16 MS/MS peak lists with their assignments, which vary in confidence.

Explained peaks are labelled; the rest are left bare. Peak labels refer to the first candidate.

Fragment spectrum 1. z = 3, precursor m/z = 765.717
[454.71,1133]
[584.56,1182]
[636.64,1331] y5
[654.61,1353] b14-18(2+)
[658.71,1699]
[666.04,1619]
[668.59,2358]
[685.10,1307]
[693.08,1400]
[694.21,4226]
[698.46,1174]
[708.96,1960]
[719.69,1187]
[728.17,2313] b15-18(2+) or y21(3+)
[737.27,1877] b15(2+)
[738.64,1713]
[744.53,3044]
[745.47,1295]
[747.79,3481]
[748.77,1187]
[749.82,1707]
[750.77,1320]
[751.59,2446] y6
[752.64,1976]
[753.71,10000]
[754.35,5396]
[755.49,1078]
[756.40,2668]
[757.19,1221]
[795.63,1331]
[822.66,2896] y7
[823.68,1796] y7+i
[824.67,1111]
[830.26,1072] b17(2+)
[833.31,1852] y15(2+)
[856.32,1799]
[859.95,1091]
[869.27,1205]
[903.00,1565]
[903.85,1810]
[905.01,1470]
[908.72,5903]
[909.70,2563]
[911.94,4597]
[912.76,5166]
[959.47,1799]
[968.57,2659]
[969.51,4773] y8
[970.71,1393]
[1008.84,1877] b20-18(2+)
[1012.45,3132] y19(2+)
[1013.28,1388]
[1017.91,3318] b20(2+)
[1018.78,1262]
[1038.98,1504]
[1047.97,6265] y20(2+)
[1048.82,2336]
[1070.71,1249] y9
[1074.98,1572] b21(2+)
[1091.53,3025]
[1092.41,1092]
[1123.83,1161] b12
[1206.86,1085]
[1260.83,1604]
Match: ISASLSAGHLDATTM[Oxidation]ADYLVNK via the M+1 peak (prob. 95%)
Mods: oxidation on M15 | Theoretical neutral mass: 2293.1260 Da | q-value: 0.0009

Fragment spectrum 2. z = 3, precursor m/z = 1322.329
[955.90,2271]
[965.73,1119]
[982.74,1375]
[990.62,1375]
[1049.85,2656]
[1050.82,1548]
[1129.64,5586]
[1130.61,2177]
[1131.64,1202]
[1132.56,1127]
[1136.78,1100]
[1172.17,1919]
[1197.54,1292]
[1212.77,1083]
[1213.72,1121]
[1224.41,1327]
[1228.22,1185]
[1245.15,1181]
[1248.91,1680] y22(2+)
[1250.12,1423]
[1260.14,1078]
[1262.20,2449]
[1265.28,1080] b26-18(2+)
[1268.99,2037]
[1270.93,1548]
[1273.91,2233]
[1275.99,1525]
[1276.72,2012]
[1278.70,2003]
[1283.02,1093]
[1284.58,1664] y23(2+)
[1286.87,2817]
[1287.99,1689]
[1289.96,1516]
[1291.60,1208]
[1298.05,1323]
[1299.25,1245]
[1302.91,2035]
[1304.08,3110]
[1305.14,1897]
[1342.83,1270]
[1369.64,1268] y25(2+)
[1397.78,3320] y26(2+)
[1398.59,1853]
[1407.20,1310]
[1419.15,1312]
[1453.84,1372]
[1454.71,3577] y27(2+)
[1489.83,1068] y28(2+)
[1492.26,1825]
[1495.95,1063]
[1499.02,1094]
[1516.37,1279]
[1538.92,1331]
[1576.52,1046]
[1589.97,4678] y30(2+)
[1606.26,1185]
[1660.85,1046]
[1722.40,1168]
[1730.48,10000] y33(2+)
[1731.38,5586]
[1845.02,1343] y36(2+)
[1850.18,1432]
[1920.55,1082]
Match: FEAGTPAIAEAIGLGAAIDYLSNLGMDN[Deamidated]IHAYEVELSK (prob. 45%) / FEAGTPAIAEAIGLGAAIDYLSN[Deamidated]LGMDNIHAYEVELSK (prob. 25%)
The site of the modification is ambiguous.

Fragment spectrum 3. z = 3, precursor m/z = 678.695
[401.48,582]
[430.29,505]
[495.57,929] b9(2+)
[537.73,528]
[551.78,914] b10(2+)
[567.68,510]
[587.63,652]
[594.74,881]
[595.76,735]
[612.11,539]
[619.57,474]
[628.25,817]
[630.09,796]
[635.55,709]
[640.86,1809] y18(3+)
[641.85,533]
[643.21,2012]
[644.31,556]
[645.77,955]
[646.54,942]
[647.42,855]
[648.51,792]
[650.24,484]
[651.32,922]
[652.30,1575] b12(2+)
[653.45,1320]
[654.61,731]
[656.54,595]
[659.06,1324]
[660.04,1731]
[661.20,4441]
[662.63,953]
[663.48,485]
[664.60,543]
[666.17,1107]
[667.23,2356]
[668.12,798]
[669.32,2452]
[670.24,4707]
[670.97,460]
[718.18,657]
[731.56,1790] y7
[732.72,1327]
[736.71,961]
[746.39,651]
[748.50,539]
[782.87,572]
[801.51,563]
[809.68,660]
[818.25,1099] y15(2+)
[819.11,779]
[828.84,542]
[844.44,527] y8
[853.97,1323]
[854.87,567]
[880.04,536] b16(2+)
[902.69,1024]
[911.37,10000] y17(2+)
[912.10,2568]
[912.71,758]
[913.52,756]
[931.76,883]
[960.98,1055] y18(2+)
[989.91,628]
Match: IVDAAERPHLSIPETEAGK via the M+1 peak (prob. 99%)
Mods: none | Theoretical neutral mass: 2032.0589 Da | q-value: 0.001

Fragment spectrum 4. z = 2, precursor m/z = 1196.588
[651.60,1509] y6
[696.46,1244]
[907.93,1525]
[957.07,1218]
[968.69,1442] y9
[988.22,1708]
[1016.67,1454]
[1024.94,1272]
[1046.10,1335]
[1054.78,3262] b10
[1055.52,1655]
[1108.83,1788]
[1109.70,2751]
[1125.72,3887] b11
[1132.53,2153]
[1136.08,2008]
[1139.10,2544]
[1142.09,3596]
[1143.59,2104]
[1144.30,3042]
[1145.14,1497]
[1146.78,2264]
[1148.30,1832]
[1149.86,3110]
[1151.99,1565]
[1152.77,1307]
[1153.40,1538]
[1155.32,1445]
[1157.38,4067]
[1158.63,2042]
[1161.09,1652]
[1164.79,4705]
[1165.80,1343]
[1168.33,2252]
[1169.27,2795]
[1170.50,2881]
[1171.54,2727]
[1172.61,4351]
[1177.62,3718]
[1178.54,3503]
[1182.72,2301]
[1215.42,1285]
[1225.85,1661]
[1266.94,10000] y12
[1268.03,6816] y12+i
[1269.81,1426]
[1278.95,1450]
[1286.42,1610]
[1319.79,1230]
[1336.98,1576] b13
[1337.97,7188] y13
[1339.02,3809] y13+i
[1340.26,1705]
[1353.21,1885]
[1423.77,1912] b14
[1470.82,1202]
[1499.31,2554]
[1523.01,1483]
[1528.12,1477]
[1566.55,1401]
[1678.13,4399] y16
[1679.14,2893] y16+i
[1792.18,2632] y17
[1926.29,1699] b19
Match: SAIAQENPNEAPNSGLFGQFATK via the M+1 peak (prob. 99%)
Mods: none | Theoretical neutral mass: 2390.1503 Da | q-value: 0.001 | Source protein: Uncharacterized protein (SELMODRAFT_448920, D8TB65) | Location: 587-609 | Taxon: Selaginella moellendorffii

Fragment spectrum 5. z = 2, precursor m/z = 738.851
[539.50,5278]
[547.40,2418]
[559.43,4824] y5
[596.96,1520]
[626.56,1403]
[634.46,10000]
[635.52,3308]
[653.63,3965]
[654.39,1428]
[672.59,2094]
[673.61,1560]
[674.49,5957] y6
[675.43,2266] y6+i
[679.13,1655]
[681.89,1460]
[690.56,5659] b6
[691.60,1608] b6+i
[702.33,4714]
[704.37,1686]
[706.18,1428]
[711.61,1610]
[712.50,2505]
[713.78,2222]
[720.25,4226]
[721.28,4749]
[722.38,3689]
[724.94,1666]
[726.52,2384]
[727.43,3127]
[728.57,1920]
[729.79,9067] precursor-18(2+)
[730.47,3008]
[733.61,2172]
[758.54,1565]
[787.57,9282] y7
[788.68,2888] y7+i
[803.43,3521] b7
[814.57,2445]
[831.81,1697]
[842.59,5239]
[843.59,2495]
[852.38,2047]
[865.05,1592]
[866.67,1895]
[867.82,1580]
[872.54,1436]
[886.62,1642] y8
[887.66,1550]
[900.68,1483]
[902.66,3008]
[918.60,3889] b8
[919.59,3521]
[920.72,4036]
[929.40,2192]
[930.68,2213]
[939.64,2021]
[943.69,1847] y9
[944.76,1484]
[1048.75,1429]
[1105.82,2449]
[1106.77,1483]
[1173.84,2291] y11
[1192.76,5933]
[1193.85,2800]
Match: LW[Trp->Kynurenin]DDGVIDPADTR (prob. 85%)
Mods: oxidation to kynurenine on W2 | Theoretical neutral mass: 1475.6892 Da | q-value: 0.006

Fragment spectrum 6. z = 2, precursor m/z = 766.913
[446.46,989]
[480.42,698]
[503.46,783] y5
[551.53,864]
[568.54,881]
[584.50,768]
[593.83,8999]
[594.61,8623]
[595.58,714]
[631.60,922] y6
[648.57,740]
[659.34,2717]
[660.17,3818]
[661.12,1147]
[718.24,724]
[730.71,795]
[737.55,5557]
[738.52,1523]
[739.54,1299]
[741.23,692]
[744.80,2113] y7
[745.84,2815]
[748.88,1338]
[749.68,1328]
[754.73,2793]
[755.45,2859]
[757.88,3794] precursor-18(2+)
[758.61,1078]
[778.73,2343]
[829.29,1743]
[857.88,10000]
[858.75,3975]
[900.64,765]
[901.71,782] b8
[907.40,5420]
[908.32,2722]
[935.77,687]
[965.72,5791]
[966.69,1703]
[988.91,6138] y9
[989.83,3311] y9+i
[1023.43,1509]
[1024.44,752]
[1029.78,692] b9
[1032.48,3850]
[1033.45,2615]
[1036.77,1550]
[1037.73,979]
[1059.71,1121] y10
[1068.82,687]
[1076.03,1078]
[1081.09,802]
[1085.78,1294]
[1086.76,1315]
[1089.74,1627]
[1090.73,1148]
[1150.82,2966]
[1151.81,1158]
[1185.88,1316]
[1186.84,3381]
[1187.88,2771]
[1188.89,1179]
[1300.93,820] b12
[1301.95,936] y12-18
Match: VLM[Oxidation]IADEIQTGIGR via the M+1 peak (prob. 55%)

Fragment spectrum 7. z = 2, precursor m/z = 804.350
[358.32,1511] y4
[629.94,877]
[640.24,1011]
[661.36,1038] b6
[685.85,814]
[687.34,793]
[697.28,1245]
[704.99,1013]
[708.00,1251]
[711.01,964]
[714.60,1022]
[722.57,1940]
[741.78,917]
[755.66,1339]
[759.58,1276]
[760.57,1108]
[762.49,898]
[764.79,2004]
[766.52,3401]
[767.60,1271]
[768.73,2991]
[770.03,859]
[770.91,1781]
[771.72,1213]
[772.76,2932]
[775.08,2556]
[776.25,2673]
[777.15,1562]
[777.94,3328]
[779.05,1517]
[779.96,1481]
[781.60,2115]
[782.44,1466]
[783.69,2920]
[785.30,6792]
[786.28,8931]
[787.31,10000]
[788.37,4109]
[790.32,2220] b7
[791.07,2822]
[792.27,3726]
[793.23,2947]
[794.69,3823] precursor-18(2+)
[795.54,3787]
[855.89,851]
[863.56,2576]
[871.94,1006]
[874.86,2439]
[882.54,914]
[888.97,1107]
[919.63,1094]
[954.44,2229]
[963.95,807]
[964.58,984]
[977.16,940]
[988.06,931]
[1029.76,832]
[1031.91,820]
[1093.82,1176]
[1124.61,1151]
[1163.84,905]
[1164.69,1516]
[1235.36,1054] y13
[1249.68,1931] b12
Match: EEIAAM[Oxidation]EEGGDTPGGK via the M+1 peak (prob. 45%)

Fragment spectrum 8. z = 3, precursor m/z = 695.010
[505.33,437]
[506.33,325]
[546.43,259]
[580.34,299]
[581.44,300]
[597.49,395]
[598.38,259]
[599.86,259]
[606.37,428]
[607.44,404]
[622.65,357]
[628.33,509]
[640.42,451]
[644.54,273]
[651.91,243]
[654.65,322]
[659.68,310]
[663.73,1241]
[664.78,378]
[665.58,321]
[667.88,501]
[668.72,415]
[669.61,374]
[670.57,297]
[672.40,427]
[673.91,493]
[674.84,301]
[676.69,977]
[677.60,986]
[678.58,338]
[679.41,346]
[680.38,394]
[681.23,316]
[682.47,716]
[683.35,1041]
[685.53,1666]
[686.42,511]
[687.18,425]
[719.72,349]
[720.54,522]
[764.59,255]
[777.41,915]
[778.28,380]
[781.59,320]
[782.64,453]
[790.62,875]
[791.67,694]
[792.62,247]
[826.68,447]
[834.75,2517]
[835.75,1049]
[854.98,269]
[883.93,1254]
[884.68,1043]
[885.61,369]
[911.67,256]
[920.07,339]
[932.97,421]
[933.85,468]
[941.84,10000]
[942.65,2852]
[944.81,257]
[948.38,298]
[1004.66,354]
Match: no peptide assigned

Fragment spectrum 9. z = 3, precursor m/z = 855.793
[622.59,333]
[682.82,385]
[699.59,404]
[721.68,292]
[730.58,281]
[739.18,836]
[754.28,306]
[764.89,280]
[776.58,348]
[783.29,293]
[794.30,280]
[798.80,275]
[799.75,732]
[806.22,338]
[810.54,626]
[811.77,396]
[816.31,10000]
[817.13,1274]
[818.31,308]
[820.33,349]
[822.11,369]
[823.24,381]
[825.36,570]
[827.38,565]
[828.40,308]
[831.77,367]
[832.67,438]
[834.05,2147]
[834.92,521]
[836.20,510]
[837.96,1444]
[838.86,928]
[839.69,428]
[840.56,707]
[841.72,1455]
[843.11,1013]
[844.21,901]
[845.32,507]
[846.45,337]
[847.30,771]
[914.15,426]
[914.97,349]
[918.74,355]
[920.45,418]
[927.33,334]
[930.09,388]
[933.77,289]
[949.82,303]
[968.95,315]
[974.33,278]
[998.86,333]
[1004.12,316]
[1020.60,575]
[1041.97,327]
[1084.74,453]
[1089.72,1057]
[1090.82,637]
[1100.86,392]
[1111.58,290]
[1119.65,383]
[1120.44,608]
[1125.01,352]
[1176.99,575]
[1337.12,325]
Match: not identified

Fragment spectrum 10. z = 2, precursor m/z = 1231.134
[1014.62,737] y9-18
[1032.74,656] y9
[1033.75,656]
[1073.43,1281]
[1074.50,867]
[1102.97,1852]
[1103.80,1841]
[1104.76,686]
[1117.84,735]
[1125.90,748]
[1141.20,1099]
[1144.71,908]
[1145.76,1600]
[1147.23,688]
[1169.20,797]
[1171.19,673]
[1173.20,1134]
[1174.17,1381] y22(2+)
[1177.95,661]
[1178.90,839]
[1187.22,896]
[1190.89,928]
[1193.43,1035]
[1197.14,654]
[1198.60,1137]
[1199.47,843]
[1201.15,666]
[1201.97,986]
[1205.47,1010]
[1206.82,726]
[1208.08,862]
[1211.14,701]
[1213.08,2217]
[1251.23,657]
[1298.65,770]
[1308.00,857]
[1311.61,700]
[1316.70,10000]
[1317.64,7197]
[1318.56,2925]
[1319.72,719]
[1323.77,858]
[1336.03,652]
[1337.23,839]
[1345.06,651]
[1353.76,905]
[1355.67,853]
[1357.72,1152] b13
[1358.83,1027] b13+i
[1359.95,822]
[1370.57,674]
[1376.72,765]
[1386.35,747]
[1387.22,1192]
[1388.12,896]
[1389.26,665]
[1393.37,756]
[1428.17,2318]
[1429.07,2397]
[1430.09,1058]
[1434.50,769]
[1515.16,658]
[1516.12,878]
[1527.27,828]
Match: LTSALRQMNAGDVADLAVERSSR via the M+1 peak (prob. 20%) / VMADLAESGASPEVPLELFSLQR via the M+2 peak (prob. 15%)
Another sequence also explains some of the peaks.

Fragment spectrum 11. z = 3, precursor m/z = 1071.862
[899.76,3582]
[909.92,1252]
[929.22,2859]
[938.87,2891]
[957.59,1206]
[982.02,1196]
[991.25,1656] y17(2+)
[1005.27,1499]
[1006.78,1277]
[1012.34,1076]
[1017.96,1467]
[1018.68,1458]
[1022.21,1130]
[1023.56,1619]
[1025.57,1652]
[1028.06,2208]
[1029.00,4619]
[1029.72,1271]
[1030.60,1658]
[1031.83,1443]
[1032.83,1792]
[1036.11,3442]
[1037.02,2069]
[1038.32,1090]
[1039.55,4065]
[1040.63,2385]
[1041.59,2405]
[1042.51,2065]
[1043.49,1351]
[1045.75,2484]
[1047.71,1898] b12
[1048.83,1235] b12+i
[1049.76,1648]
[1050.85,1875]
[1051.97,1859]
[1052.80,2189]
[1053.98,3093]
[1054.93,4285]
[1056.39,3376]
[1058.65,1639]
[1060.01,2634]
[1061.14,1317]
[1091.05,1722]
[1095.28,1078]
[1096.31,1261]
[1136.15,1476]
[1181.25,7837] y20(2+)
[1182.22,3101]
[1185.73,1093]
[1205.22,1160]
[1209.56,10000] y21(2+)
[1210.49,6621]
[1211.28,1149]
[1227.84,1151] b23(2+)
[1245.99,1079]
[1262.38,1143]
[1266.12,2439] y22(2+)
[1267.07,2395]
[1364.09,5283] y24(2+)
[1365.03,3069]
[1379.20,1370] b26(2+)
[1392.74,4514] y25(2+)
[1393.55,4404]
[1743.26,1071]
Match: VTASAGPVLGPPWQRPEN[Deamidated]GYFVETSDPNAR (prob. 30%) / VTASAGPVLGPPWQRPENGYFVETSDPN[Deamidated]AR (prob. 20%)
The site of the modification is ambiguous.

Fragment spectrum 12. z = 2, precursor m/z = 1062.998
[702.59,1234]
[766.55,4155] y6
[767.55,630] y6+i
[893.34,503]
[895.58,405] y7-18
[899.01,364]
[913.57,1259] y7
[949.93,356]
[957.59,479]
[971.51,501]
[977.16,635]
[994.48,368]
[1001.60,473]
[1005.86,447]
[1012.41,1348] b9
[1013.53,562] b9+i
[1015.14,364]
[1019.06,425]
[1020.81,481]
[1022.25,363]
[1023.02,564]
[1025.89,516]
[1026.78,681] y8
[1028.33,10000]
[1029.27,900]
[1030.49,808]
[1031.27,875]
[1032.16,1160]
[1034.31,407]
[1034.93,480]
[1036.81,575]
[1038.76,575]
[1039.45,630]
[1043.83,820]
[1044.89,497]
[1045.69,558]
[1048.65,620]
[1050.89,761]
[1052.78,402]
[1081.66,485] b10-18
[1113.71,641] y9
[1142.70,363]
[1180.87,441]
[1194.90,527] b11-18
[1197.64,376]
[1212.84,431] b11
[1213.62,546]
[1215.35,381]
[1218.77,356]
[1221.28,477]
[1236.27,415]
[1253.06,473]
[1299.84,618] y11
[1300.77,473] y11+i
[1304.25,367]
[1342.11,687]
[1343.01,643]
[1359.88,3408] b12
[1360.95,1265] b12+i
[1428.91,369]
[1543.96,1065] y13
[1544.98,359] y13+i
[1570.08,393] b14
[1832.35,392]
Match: NLIQIDEGESLM[Oxidation]PIM[Dioxidation]DMK (prob. 45%) / NLIQIDEGESLM[Oxidation]PIMDM[Dioxidation]K (prob. 40%)
The site of the modification is ambiguous.

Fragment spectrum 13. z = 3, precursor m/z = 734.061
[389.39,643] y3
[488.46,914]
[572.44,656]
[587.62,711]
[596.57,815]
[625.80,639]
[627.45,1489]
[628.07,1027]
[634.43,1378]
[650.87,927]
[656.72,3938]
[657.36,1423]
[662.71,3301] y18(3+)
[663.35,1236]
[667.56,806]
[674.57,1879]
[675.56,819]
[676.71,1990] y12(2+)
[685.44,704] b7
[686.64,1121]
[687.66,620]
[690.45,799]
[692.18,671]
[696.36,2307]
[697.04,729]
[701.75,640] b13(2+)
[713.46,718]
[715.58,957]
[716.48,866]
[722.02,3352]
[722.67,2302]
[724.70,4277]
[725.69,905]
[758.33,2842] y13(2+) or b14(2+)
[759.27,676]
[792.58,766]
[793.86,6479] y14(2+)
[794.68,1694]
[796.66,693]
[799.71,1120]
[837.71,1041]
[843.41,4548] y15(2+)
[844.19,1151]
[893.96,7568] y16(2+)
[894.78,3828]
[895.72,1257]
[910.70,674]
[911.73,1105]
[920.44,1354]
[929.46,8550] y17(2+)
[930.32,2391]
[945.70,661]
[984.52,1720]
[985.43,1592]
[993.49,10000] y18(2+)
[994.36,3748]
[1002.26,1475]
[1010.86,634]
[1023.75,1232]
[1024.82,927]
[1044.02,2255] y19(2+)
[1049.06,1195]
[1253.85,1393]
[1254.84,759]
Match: ITQATVAYTN[Deamidated]HTVLPEALEK (prob. 85%)
Mods: deamidation on N10 | Theoretical neutral mass: 2199.1423 Da | Source protein: Alpha-1,4 glucan phosphorylase (PHS1, D8SZZ5) | Location: 354-373 | Taxon: Selaginella moellendorffii

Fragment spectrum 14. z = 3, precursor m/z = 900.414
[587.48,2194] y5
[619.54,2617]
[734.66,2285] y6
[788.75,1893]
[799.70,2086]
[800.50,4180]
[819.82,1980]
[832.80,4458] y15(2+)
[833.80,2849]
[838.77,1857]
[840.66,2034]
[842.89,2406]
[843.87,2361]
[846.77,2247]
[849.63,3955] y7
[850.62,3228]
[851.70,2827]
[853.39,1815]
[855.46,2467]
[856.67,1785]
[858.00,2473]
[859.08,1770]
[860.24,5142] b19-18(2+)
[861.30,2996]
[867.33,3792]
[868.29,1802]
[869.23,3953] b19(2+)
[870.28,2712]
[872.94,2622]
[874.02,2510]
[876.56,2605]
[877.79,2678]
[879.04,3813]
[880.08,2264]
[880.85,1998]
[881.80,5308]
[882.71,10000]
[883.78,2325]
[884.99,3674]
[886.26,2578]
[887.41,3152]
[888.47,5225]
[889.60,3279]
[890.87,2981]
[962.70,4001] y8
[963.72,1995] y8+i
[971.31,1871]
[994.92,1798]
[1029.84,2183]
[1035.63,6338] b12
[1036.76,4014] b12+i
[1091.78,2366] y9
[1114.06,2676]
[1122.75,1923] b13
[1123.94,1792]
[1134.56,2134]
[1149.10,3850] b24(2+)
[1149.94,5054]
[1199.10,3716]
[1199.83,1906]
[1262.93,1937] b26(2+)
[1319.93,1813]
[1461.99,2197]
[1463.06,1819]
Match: IGMGGGAASSM[Oxidation]VSGQNDAELDFNAVQR via the M+1 peak (prob. 45%) / IGM[Oxidation]GGGAASSMVSGQNDAELDFNAVQR via the M+1 peak (prob. 45%)
The site of the modification is ambiguous.

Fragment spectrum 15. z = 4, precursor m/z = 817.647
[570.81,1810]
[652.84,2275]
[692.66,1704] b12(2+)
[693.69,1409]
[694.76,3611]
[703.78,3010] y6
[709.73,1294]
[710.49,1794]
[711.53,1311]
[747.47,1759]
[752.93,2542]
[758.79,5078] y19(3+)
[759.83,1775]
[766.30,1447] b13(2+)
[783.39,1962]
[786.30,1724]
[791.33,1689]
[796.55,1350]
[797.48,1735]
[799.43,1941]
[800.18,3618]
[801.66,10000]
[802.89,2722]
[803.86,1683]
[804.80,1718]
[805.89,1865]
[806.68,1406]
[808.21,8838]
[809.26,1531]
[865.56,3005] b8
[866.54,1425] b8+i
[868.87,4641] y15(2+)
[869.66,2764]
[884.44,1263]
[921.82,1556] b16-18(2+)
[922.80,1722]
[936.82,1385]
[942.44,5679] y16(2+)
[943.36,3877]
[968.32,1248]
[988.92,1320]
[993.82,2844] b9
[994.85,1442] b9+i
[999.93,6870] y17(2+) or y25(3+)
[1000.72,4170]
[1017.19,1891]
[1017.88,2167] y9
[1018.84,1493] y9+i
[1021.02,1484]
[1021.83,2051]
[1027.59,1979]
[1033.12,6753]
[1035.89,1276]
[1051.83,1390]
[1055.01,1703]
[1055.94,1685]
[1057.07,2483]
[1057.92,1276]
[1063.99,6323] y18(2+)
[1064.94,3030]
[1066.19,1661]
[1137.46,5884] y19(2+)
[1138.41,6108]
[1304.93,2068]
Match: VAVDHDDIQM[Oxidation]QDFIESEFLGEQVESIKK via the M+2 peak (prob. 75%) / VAVDHDDIQM[Oxidation]QDFIESEFLGEQ[Deamidated]VESIKK via the M+1 peak (prob. 10%)
Either deamidation, or the instrument picked a heavier isotope.
Source protein: Ferritin (SELMODRAFT_140576, D8QRS9) | Location: 171-198 | Taxon: Selaginella moellendorffii

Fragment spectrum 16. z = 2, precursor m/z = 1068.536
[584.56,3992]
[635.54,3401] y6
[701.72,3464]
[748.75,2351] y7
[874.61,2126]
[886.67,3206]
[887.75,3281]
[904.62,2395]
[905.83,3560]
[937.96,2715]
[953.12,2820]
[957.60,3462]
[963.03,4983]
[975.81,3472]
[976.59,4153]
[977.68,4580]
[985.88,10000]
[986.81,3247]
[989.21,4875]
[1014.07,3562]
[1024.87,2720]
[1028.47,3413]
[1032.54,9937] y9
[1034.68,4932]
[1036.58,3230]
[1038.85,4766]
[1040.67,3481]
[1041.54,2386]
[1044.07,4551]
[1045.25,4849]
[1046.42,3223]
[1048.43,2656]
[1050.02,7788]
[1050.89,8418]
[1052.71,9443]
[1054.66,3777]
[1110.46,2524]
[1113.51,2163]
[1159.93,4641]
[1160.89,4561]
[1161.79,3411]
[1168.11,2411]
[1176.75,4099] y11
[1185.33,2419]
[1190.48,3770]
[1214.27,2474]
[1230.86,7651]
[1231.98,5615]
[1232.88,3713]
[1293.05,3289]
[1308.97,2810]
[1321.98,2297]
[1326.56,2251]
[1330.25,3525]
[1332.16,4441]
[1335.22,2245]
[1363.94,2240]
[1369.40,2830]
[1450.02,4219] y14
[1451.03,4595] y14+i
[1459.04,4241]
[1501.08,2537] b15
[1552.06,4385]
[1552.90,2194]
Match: AITSLSLSADGSHFITGSQDK via the M+1 peak (prob. 45%)

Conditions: This sample is of Selaginella moellendorffii origin. Digest: trypsin. The mass spectrometer used for acquisition was Orbitrap Fusion Lumos. Expect fragment mass errors of up to 0.5 m/z.